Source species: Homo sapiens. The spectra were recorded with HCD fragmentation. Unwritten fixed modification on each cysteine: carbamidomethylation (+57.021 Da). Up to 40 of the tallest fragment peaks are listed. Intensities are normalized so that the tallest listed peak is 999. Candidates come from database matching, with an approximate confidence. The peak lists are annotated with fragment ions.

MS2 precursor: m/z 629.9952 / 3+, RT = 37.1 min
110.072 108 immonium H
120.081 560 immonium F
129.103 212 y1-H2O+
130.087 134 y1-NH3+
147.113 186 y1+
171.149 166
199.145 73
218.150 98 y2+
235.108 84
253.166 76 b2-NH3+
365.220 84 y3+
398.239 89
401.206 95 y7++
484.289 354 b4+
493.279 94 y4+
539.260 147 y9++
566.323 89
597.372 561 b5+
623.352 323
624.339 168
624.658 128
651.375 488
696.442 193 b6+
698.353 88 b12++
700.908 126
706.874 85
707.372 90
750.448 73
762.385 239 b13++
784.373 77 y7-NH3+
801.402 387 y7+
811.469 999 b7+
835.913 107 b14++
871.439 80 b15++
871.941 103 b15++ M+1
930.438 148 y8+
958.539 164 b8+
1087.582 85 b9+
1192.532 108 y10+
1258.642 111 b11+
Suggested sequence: LRVDLVDFEGNHQFAK
Certainty: 99%
Runners-up: none found
Chemical formula: C85H130N24O25 | Theoretical neutral mass: 1886.9639 Da | Source protein: Ficolin-1 (FCN1, O00602) | Protein's organism: Homo sapiens